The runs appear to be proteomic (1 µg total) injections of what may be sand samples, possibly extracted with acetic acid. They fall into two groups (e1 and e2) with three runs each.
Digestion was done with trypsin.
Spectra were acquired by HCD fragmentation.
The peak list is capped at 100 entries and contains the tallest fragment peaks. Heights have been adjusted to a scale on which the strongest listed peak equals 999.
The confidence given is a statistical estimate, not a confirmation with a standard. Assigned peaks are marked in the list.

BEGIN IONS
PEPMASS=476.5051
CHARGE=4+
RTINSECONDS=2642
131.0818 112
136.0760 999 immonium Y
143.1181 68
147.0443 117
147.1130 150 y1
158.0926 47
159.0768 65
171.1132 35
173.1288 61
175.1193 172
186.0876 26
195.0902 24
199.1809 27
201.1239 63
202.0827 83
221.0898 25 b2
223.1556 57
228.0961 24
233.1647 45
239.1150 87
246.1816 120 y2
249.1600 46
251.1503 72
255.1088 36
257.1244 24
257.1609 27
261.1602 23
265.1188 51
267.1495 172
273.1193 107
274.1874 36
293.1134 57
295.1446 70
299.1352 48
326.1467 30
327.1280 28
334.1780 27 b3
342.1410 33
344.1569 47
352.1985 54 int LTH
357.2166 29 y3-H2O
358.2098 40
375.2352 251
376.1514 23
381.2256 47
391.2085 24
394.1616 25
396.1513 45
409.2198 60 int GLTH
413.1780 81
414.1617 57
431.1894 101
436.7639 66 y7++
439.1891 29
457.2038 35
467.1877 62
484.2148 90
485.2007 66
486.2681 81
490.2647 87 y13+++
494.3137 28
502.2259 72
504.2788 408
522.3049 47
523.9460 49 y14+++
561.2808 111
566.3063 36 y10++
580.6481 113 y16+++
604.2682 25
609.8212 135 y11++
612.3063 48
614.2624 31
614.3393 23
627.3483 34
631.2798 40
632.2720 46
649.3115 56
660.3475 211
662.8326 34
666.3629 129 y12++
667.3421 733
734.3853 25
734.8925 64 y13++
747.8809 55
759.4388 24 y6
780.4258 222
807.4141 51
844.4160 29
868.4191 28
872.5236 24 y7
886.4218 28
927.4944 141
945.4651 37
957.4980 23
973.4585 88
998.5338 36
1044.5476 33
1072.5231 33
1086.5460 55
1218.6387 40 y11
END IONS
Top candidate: YGLTHLSSGDLLRDEVK - secure, 99%
PTMs: none; Elemental formula: C83H135N23O28; Monoisotopic mass: 1901.9847 Da; Intensity explained: 27%; Measured neutral mass: 1901.991 Da; Residues the ladder does not order: S8-D10, L12-E15